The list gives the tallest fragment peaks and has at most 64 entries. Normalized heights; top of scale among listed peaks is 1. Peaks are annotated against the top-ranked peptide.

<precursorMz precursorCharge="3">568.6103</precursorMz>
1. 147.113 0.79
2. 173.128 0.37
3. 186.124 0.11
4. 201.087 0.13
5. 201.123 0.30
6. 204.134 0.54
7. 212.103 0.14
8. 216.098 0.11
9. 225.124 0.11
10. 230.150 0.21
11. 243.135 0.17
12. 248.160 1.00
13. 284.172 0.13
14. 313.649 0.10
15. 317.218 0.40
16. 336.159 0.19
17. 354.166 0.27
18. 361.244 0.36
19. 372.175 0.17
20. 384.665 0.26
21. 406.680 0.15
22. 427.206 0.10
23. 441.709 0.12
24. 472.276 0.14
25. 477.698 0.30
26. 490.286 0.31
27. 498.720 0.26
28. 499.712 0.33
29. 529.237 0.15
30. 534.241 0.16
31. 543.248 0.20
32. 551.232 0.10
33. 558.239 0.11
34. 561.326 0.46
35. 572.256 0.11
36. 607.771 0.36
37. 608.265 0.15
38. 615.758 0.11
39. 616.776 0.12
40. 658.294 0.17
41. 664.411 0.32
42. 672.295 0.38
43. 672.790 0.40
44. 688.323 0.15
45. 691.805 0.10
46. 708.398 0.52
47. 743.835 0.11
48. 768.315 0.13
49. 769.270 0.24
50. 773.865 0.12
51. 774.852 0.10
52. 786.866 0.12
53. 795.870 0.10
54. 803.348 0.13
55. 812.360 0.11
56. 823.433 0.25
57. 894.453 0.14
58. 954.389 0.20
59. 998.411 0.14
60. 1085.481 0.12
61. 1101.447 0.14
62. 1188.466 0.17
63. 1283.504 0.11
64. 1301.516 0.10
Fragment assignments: no assignments
Sequence: unidentified
Precursor neutral mass: 1702.809 Da

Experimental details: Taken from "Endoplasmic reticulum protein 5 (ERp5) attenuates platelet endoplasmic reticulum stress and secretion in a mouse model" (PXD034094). Material from Mus musculus was analysed. Washed mouse platelets stimulated with thrombin (0.5 U/ml, 5 min); releasate and pellet lysed in SDC, reduced, alkylated, trypsin-digested, StageTip cleanup; nanoLC C18 50 cm, 70 min gradient, Orbitrap DDA top-20 HCD. Conditions of this sample: genotype: wild type; material: platelet releasate; treatment: thrombin 0.5 U/ml; time: 5 min; sex: male. Proteolysis was carried out with trypsin. How were the spectra acquired? On Q Exactive HF, using HCD.